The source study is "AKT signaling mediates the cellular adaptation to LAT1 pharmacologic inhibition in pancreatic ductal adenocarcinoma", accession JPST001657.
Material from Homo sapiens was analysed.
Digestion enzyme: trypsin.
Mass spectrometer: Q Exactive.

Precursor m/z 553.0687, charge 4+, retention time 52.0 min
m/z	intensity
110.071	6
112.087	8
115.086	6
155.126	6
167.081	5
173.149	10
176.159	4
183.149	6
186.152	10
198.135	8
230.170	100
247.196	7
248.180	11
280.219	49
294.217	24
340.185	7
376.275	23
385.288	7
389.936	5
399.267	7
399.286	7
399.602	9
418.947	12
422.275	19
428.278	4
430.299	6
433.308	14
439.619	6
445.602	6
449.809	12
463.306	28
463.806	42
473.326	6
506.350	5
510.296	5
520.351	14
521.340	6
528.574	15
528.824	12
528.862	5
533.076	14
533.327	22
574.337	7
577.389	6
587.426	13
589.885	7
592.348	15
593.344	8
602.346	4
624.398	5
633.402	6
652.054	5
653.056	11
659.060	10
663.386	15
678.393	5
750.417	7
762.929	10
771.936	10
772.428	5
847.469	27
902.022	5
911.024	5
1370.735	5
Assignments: imm R-17 (112.087), intact tag (230.170), b1^2 (294.217), internal PLE (340.185), y1 (376.275), b6^3 (399.267), b3^2 (399.286), b6^3+i (399.602), y2 (463.306), b4^2 (463.806), b5^2 (520.351), precursor-98^4 (528.574), precursor-98^4+i (528.824), y3-18 (574.337), b1 (587.426), b6-17^2 (589.885), y3 (592.348), y9-98^2 (593.344), y4 (663.386), y5 (750.417), y12-98^2 (762.929), y6 (847.469)
Candidates: {"(tmt)-K(tmt)PLEIRS(ph)PSAESK(tmt)": 0.99}
Modified residues: a TMT 6/10/11-plex tag on the N-terminus, a TMT 6/10/11-plex tag on K1, phosphorylation on S7 and a TMT 6/10/11-plex tag on K13; Elemental formula: C86[13C]12H169N21[15N]3O30P; Calculated monoisotopic mass: 2208.2488 Da; Bonds covered: 11 of 12; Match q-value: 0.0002; Source protein: RAD51-associated protein 1 (RAD51AP1, Q96B01); Protein's organism: Homo sapiens; Precursor neutral mass: 2208.246 Da; Stretches of unproven order: P2-L3